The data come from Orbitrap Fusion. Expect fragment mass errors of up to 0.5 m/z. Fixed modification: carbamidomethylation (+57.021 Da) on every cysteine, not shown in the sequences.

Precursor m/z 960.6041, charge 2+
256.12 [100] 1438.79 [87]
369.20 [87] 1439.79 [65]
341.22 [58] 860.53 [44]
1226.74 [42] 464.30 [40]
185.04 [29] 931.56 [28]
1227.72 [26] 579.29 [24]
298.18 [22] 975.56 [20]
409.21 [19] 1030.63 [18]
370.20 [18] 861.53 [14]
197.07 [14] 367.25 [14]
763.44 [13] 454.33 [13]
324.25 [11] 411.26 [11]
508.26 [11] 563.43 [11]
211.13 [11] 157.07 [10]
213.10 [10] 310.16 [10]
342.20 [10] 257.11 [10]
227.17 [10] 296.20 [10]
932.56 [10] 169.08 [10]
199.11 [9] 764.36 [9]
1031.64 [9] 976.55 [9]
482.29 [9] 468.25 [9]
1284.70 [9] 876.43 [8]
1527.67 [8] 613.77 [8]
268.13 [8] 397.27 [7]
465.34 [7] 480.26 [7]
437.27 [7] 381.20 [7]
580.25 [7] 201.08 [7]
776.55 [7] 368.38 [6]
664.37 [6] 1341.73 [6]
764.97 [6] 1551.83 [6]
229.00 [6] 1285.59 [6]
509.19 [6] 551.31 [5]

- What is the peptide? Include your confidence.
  {"LAAIIPDPVVAPSIVPVLK(+8.01)": 0.99}

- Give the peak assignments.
  a2+ (157.07), b2+ (185.04), b3+ (256.12), y2+ (268.13), a4+ (341.22), y3+ (367.25), b4+ (369.20), b4+ iso1 (370.20), a5+ (454.33), y4+ (464.30), y4+ iso1 (465.34), b5+ (482.29), a6+ (551.31), y5+ (563.43), b6+ (579.29), b6+ iso1 (580.25), y12++ (613.77), y7+ (763.44), y15++ (776.55), y8+ (860.53), y8+ iso1 (861.53), y9+ (931.56), y9+ iso1 (932.56), y10+ (1030.63), y10+ iso1 (1031.64), y12+ (1226.74), y12+ iso1 (1227.72), y13+ (1341.73), y14+ (1438.79), y14+ iso1 (1439.79), y15+ (1551.83)

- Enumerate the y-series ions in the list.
  y2, y3, y4, y5, y7, y8, y9, y10, y12, y13, y14 and y15.

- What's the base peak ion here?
  The signal at m/z 256.12 is annotated b3+: the first 3 residues (LAA), charge 1+.

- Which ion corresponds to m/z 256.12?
  You are looking at b3+ at m/z 256.12, which corresponds to the first 3 residues (LAA), charge 1+.

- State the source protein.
  Cleavage stimulation factor subunit 3 (CSTF3, Q12996), residues 554 to 572.